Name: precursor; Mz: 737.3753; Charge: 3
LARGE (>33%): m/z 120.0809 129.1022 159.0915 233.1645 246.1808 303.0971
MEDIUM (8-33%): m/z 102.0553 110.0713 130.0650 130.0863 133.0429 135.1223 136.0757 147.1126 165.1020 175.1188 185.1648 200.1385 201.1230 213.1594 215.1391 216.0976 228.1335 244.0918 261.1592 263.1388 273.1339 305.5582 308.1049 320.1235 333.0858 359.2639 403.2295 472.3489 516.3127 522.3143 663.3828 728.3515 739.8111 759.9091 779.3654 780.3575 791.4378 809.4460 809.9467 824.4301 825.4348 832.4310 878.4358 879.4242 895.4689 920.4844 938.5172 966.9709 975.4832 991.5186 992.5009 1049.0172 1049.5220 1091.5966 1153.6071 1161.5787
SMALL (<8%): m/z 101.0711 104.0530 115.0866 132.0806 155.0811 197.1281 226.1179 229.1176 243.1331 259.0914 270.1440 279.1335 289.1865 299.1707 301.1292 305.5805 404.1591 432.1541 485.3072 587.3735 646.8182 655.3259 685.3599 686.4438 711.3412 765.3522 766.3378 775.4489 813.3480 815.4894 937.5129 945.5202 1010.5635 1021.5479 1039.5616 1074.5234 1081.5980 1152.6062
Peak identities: y1+ +K (147.1126); y2+ +V (246.1808); y3+ +I (359.2639); y4+ +L (472.3489); y5+ +D (587.3735); y6+ +V (686.4438); y7+ +E (815.4894); y9+ +FE (1091.5966); y13++ (759.9091); y14++ +V (809.4460); y16++ +GD (895.4689); y17++ +C(cam) (975.4832); y18++ +F (1049.0172); b2+ +IF (261.1592); y1-H2O+ (129.1022); y1-NH3+ (130.0863); y17-NH3++ (966.9709); a2+ (233.1645); int C(cam)GD (333.0858); int C(cam)GDV (432.1541); imm. Q (101.0711); imm. E (102.0553); imm. F (120.0809); imm. C(cam) (133.0429); y14++ 13C (809.9467); y18++ 13C (1049.5220)
Best hit: IFC(cam)GDVGQNKFEEVDLIVK [99%]
Explained intensity: 42%; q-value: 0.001; Protein match: HHIP-like protein 2 (Hhipl2, Q9D2G9); Species: Mus musculus; Observed mass: 2209.104 Da; Order not shown by the fragments: G4-D5, G7-K10, F11-E12

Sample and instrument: The sample under study is from Mus musculus. Sample details: treatment: pulsed SILAC heavy lysine diet. Protein cleavage by trypsin. Fragmentation type: HCD.